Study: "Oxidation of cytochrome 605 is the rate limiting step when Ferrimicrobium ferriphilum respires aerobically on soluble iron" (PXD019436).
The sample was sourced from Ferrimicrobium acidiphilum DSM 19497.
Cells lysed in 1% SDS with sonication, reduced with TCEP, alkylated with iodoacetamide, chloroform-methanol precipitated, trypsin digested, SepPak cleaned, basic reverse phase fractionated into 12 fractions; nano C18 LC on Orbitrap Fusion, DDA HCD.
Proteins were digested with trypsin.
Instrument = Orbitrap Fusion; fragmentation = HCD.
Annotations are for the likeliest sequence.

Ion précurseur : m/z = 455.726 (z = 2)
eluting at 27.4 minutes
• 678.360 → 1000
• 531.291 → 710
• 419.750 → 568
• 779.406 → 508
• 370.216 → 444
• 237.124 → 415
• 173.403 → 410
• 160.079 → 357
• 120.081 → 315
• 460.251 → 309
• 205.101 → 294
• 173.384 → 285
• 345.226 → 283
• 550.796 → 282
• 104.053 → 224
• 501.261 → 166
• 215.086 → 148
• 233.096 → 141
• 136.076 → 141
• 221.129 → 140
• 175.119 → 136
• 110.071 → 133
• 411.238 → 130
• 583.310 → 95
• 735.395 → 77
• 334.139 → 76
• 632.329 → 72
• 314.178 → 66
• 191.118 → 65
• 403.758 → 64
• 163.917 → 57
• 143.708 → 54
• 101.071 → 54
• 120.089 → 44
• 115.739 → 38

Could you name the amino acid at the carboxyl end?
R, arginine.

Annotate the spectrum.
m/z 175.119: y1 +R
m/z 345.226: y3 +VA
m/z 460.251: y4 +D
m/z 531.291: y5 +A
m/z 678.360: y6 +F
m/z 779.406: y7 +T
m/z 233.096: b2 +MT
m/z 215.086: b2-18
m/z 205.101: a2
m/z 334.139: FAD internal
m/z 104.053: immonium M
m/z 120.081: immonium F

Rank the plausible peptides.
{"MTFADVAR": "99%"}

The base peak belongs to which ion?
The ion observed at m/z 678.360 is y6. It represents the last 6 residues (FADVAR), charge 1+.

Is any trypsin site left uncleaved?
Missed sites: 0.